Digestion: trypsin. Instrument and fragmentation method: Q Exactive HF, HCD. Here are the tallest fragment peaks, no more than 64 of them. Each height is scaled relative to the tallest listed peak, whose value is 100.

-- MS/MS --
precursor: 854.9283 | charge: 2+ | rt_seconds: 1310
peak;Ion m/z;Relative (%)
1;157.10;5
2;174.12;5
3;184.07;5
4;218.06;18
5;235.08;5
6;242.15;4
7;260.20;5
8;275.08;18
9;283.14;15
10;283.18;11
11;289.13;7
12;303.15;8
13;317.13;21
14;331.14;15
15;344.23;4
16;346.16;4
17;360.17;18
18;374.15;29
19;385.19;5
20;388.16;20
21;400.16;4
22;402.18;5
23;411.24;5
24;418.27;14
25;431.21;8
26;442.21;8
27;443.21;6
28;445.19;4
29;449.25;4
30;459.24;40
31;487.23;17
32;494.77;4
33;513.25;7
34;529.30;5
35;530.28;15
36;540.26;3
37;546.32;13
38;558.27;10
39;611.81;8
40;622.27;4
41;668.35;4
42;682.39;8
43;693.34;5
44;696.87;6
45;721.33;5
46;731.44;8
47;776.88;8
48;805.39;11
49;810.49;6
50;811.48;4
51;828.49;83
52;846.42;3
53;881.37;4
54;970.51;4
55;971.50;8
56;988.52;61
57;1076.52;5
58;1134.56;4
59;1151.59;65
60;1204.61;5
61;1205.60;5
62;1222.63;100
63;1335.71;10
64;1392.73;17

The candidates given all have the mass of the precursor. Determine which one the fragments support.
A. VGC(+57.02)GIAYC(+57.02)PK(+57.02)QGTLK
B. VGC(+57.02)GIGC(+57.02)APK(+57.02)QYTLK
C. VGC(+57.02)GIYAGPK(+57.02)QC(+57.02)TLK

Choice A, VGC(+57.02)GIAYC(+57.02)PK(+57.02)QGTLK. Series b and y, matched ions: 23 for A, 13 for B and 17 for C.

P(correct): 90%
Peak labels: 260.20 [y2], 418.27 [y4], 546.32 [y5], 731.44 [y6], 828.49 [y7], 988.52 [y8], 494.77 [y8^2], 1151.59 [y9], 1222.63 [y10], 611.81 [y10^2], 1335.71 [y11], 668.35 [y11^2], 1392.73 [y12], 696.87 [y12^2], 776.88 [y13^2], 805.39 [y14^2], 157.10 [b2], 317.13 [b3], 374.15 [b4], 487.23 [b5], 558.27 [b6], 721.33 [b7], 881.37 [b8], 529.30 [y5-NH3], 810.49 [y7-H2O], 970.51 [y8-H2O], 971.50 [y8-NH3], 1134.56 [y9-NH3], 1204.61 [y10-H2O], 1205.60 [y10-NH3], 540.26 [b6-H2O], 289.13 [a3], 530.28 [a6], 693.34 [a7], 218.06 [int(GC(+57.02))], 242.15 [int(GIA)], 275.08 [int(GC(+57.02)G)], 283.18 [int(PK(+57.02))], 331.14 [int(C(+57.02)GI)], 388.16 [int(GC(+57.02)GI)], 402.18 [int(C(+57.02)GIA)], 411.24 [int(PK(+57.02)Q)], 443.21 [int(C(+57.02)PK(+57.02))], 682.39 [int(PK(+57.02)QGTL)]